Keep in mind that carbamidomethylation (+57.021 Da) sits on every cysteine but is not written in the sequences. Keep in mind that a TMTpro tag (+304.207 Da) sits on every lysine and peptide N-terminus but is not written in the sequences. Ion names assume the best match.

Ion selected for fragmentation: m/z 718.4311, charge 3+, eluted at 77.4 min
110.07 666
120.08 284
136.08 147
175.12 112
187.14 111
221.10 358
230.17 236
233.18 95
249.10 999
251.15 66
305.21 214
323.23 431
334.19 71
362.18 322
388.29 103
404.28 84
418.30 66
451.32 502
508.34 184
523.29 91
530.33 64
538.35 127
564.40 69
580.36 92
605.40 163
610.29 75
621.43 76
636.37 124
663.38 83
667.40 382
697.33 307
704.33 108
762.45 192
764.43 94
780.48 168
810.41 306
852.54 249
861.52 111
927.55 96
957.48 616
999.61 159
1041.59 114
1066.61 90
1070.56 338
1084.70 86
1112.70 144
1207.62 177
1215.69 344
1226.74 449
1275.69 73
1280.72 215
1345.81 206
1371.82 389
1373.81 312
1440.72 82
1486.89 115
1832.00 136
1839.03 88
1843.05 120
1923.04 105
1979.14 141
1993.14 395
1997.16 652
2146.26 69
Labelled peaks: 451.32: y1 | 580.36: y2 | 667.40: y3 | 780.48: y4 | 927.55: y5 | 1041.59: y6 | 852.54: b2 | 999.61: b3 | 1112.70: b4 | 1226.74: b5 | 1373.81: b6 | 1486.89: b7 | 1084.70: a4 | 1345.81: a6 | 120.08: F immonium | 305.21: cleaved tag
Putative peptide: KDFINFISEK (99%)
Mods: only the fixed ones; Monoisotopic mass: 2152.2714 Da; Precursor error: +0.0 ppm; Matched intensity: 26%; Backbone bonds with an ion: 8 of 9; Taxon: Rattus norvegicus; Neutral mass: 2152.271 Da; Residues the ladder does not order: K1-D2

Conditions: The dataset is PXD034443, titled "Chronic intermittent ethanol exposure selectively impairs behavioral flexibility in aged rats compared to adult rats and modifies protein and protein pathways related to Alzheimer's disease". Sampled organism(s): Rattus norvegicus. Recorded for this sample: material: hippocampus; time: young adult (8 weeks old at start); tmt mix: ethanol gavage and water gavage rats; fraction: 16. The proteins were cleaved with trypsin. Analysis was carried out on Q Exactive HF.